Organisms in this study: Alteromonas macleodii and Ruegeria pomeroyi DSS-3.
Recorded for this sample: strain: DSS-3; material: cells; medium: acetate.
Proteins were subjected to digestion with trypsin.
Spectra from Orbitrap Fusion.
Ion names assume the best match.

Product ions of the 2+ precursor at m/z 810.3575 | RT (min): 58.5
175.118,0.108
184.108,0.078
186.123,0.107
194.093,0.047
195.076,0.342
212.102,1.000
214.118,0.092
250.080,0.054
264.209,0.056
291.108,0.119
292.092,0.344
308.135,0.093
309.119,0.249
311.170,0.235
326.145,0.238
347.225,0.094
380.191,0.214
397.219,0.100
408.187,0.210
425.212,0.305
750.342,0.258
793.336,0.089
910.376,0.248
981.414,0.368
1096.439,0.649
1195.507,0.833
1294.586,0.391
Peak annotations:
- 212.102: b2
- 1195.507: y11
- 1096.439: y10
- 1294.586: y12
- 981.414: y9
- 195.076: b2-NH3
- 425.212: b4
- 750.342: y7
- 309.119: b3-NH3
- 910.376: y8
- 326.145: b3
- 311.170: int(PNV)
- 408.187: b4-NH3
- 186.123: int(NV-CO)
- 397.219: a4
- 347.225: y3
- 308.135: b3-H2O
- 214.118: int(NV)
- 184.108: a2
- 194.093: b2-H2O
ID: NPNVVDAC(+57.02)GC(+57.02)GESIK (confidence 99%)
Precursor mass error: -4.6 ppm
Explained intensity: 86%
Bond coverage: 8 of 14
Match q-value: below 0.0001
Protein match: Iron-sulfur cluster assembly accessory protein (SPO2620, Q5LQ76)
Location: 102-116
Organism: Ruegeria pomeroyi
Measured neutral mass: 1618.700 Da
Residues the ladder does not order: N1-P2, G9-E12, S13-K15